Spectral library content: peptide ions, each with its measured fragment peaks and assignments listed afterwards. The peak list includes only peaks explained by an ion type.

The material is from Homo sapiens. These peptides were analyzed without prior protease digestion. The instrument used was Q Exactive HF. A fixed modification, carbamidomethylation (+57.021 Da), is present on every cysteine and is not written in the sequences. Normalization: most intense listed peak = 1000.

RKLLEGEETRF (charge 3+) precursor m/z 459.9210
102.056 = 68 (imm E), 120.081 = 48 (imm F)
166.087 = 43 (y1), 190.643 = 72 (b3-H2O^2)
320.712 = 51 (b5^2), 322.188 = 42 (y2)
349.222 = 36 (b6^2), 370.293 = 39 (a3)
398.288 = 86 (b3), 423.236 = 212 (y3)
478.265 = 25 (b8^2), 483.377 = 520 (a4)
511.373 = 160 (b4), 534.266 = 52 (y4-H2O)
552.279 = 282 (y4), 612.422 = 173 (a5)
640.413 = 61 (b5), 681.318 = 70 (y5)
738.342 = 643 (y6), 849.371 = 91 (y7-H2O)
867.386 = 200 (y7), 1212.672 = 151 (b10)
1377.750 = 1000 (prec)
Match probability: 0.99

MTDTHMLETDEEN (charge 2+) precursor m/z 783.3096
110.072 = 169 (imm H), 133.061 = 1000 (y1)
217.082 = 185 (internal-TD), 233.095 = 132 (b2)
241.082 = 199 (internal-EE-H2O), 244.094 = 792 (y2-H2O)
245.077 = 340 (y2-NH3), 259.093 = 204 (internal-EE)
262.104 = 229 (y2), 346.125 = 188 (internal-ETD)
373.135 = 235 (y3-H2O), 374.120 = 128 (y3-NH3)
558.237 = 137 (a5), 586.228 = 364 (b5)
717.272 = 598 (b6), 802.355 = 148 (a7)
830.355 = 513 (b7), 959.402 = 767 (b8)
1060.455 = 203 (b9), 1175.464 = 810 (b10)
1304.511 = 648 (b11)
Match probability: 0.99

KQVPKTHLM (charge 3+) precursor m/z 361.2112
84.082 = 1000 (imm K-NH3), 86.097 = 699 (imm L/I)
104.054 = 403 (imm M), 110.072 = 117 (imm H)
150.059 = 350 (y1), 240.135 = 281 (b2-NH3)
263.143 = 150 (y2), 339.204 = 203 (b3-NH3)
352.199 = 124 (internal-THL), 356.230 = 81 (b3)
458.275 = 62 (b8-NH3^2), 464.262 = 206 (internal-PKTH)
501.251 = 102 (y4), 577.346 = 151 (internal-PKTHL)
726.394 = 368 (y6), 802.457 = 283 (b7-NH3)
819.486 = 105 (b7), 936.509 = 107 (y8-NH3)
Match probability: 0.99